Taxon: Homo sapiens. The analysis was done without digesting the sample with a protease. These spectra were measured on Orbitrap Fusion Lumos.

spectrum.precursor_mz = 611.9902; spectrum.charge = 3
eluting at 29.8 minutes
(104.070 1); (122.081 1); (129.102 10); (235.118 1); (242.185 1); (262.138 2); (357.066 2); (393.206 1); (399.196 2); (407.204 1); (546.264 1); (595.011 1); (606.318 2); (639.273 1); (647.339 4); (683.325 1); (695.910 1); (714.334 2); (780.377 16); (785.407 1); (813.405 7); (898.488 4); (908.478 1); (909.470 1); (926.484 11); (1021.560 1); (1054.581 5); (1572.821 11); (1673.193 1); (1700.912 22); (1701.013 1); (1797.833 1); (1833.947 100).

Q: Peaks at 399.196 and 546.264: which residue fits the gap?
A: The distance between the peaks is 147.068, which fits the residue mass of phenylalanine (F), 147.068.

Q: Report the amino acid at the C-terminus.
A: Residue: aspartate (D).

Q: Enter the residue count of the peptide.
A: Its length is 16 residues.

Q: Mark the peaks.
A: y2 262.138, y3 399.196, y4 546.264, y5 683.325, y6 780.377, y7 908.478, y8 1021.560, b7 714.334, b8 813.405, b8^2+ 407.204, b9 926.484, b10 1054.581, b14 1572.821, b15 1700.912, b9-NH3 909.470, a8 785.407, a9 898.488, prec-NH3^3+ 606.318, prec 1833.947, PHFHK internal 647.339

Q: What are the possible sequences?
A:
1) APSRNGMVLKPHFHKD | 0.99

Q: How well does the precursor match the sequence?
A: That is an error of +1.1 ppm, since the calculated m/z is 611.9895.

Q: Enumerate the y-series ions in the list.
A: y2, y3, y4, y5, y6, y7 and y8.

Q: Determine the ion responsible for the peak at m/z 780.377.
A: The signal at m/z 780.377 corresponds to y6, namely the last 6 residues (PHFHKD), charge 1+.

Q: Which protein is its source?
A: Large ribosomal subunit protein eL13 (RPL13, P26373), residues 2 to 17.